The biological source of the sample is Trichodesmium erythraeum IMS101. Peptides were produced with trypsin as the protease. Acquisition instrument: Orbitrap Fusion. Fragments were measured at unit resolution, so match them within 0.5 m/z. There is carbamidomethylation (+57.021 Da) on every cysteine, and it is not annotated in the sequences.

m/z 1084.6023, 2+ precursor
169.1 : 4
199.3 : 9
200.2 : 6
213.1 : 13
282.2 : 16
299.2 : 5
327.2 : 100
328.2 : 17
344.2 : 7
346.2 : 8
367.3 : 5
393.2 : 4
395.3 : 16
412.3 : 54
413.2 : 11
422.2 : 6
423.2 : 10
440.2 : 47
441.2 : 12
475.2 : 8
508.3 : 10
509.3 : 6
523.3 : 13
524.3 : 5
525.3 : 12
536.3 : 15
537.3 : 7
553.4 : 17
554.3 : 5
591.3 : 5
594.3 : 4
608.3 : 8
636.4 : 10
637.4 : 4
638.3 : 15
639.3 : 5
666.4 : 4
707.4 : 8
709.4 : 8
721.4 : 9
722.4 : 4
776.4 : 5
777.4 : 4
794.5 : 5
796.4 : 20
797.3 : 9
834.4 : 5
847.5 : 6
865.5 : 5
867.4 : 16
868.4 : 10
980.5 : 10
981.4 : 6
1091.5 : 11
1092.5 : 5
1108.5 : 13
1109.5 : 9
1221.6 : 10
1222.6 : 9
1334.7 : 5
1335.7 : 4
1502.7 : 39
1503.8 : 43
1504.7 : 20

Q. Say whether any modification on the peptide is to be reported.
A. No, there is none to report.

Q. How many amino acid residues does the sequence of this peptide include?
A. 20 amino acid residues.

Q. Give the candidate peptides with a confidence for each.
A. LIPDNIPALIQLASAYEAQK, probability 99%

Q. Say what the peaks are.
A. y3 at 346.2 | y4 at 475.2 | y5 at 638.3 | y6 at 709.4 | y7 at 796.4 | y8 at 867.4 | y9 at 980.5 | y10 at 1108.5 | y11 at 1221.6 | y12 at 1334.7 | y14 at 1502.7 | y16^2+ at 865.5 | b5 at 553.4 | b6 at 666.4 | b8 at 834.4 | y10-NH3 at 1091.5 | b4-NH3 at 422.2 | b5-NH3 at 536.3 | a2 at 199.3 | a5 at 525.3 | b5-NH3 iso1 at 537.3 | b5 iso1 at 554.3 | y5 iso1 at 639.3 | y7 iso1 at 797.3 | y8 iso1 at 868.4 | y9 iso1 at 981.4 | y10-NH3 iso1 at 1092.5 | y10 iso1 at 1109.5 | y11 iso1 at 1222.6 | y12 iso1 at 1335.7 | y14 iso1 at 1503.8

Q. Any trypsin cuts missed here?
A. None.

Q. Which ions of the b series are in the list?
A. b5, b6 and b8.

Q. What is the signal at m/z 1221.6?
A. m/z 1221.6 is labelled y11, which refers to the last 11 residues (IQLASAYEAQK), charge 1+.

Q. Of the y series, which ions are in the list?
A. y3, y4, y5, y6, y7, y8, y9, y10, y11, y12, y14 and y16.